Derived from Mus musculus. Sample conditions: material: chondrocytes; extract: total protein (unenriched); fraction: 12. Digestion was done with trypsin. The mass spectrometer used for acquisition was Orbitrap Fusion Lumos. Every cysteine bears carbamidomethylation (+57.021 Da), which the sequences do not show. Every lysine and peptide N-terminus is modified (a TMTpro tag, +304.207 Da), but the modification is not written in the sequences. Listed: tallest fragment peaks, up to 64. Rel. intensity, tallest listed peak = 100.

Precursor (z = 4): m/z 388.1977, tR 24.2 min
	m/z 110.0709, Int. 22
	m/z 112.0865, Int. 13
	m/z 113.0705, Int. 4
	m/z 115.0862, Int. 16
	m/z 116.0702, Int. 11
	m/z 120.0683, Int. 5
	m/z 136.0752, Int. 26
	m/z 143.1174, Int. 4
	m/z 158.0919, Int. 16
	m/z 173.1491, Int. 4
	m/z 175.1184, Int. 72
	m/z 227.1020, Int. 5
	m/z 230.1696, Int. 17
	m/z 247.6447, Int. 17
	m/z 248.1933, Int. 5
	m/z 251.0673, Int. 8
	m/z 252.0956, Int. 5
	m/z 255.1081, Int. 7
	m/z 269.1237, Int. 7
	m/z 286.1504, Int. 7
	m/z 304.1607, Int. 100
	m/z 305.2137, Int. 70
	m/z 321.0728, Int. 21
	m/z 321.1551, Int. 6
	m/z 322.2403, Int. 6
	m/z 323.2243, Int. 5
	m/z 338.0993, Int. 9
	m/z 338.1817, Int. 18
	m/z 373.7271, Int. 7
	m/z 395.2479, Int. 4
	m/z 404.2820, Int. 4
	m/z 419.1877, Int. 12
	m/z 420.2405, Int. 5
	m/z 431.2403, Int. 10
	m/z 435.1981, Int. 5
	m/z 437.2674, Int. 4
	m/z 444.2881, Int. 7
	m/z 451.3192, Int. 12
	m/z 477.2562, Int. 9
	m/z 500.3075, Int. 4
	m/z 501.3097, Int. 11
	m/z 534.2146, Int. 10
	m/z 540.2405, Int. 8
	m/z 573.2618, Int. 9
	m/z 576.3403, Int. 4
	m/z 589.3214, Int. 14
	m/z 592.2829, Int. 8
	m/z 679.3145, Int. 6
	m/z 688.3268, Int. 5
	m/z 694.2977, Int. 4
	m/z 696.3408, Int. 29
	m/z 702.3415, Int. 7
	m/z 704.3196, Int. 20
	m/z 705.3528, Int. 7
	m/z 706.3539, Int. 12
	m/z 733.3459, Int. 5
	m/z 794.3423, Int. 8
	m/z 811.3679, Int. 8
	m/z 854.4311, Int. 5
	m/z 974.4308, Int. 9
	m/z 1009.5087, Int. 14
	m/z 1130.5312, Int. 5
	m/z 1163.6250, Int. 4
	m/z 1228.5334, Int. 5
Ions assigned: 175.1184 = y1 +R, 338.1817 = y2 +Y, 247.6447 = y3++ +R, 696.3408 = y5 +SD, 811.3679 = y6 +D, 974.4308 = y7 +Y, 1130.5312 = y8 +R, 420.2405 = b1 +D, 576.3403 = b2 +R, 854.4311 = b4 +YD, 688.3268 = b8++, 158.0919 = y1-NH3, 321.1551 = y2-NH3, 477.2562 = y3-NH3, 592.2829 = y4-NH3, 679.3145 = y5-NH3, 794.3423 = y6-NH3, 435.1981 = internal RYD, 112.0865 = imm. R-NH3, 136.0752 = imm. Y, 305.2137 = cleaved tag
Candidate: DRYDSDRYR (prob. 0.99)
Mods: only the fixed ones | Elemental formula: C59[13C]7H101N19[15N]2O22 | Calculated mass: 1548.7606 Da | Precursor mass error: +0.7 ppm | Explained intensity: 43% | Bond coverage: 7 of 8 | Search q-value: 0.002 | Source protein: Eukaryotic translation initiation factor 4B (Eif4b, Q8BGD9) | Residues: 226-234 | Protein's organism: Mus musculus